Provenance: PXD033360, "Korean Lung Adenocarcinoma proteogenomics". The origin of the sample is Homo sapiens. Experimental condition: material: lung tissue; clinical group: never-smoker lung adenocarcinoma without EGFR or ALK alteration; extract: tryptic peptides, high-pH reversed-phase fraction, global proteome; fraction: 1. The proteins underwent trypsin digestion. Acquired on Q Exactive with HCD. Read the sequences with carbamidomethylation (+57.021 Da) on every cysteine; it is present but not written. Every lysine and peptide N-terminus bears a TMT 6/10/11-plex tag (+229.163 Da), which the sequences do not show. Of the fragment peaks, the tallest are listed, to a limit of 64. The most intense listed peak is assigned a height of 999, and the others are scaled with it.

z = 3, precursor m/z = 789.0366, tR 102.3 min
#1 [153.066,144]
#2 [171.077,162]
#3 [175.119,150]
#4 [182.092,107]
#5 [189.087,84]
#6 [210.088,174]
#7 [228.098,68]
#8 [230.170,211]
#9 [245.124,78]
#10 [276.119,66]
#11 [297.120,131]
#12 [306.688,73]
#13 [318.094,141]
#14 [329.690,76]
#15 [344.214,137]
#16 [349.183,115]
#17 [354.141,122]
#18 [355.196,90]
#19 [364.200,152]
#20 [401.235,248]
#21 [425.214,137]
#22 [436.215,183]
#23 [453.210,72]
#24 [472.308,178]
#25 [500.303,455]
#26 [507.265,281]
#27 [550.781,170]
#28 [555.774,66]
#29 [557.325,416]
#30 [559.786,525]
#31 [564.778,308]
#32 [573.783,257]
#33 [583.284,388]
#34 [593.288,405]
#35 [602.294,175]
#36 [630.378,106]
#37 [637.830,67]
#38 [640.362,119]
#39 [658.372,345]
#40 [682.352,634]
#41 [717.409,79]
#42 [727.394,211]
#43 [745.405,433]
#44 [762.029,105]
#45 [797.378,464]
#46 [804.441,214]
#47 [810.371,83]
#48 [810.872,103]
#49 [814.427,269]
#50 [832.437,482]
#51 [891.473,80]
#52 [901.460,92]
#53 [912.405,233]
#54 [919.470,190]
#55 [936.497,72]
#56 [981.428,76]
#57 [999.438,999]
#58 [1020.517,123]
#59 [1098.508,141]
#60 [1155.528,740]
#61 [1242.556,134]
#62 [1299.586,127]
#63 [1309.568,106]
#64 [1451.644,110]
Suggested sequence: NGVGTSSSM[+15.9949]GSGVSDDVFSSSR [fairly confident]
Modifications: oxidation on M9
Monoisotopic mass: 2364.0702 Da
Mass error: +7.5 ppm
Backbone bonds with an ion: 20 of 21
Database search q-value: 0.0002
Protein match: Desmoplakin (DSP, P15924)
Location: 2565-2586
Precursor neutral mass: 2364.088 Da
Order taken from the database: none
Fragment assignments: {"999.438": "y9", "1155.528": "y11", "682.352": "y6", "832.437": "b7", "797.378": "y7", "500.303": "b3", "745.405": "b6", "557.325": "b4", "583.284": "y5", "658.372": "b5", "814.427": "b7-H2O", "401.235": "b2", "912.405": "y8", "804.441": "a7", "727.394": "b6-H2O", "230.170": "whole tag", "919.470": "b8", "436.215": "y4", "472.308": "a3", "171.077": "int(TS-H2O)", "175.119": "y1", "318.094": "int(SDD)", "1098.508": "y10", "344.214": "b1", "1242.556": "y12", "1299.586": "y13", "640.362": "b5-H2O", "349.183": "y3", "630.378": "a5", "901.460": "b8-H2O", "189.087": "int(TS)", "891.473": "a8", "717.409": "a6", "245.124": "y2-NH3", "981.428": "y9-H2O", "276.119": "int(TSS)"}